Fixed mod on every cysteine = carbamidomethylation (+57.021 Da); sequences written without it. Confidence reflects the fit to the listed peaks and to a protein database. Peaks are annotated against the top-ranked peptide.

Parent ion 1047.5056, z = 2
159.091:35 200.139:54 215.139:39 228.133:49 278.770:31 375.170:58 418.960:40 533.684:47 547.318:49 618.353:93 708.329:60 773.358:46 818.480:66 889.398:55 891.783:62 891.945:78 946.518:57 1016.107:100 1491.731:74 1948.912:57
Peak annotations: 200.139 a2; 215.139 internal LT; 228.133 b2; 375.170 b3; 547.318 y5; 618.353 y6; 818.480 y8; 946.518 y9; 1491.731 y14
Best candidate: NLM(ox)LDDDSLDQTVASLTAR (prob. 90%)
Mass error: +0.9 ppm; Intensity explained: 47%; Cleavages seen: 7 of 18; Protein: CPEB (MEDL_59897, A0A8S3UVW9); Protein positions: 60-78; Protein's organism: Mytilus edulis; Neutral mass: 2092.997 Da

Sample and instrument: Sample source (organism): Mytilus edulis. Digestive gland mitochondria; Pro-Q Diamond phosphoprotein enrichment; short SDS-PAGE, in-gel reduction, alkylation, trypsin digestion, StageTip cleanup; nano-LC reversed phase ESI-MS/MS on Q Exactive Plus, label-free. Sample conditions: material: digestive gland mitochondria; extract: phosphoprotein enrichment; treatment: normoxic control. Digestion: trypsin.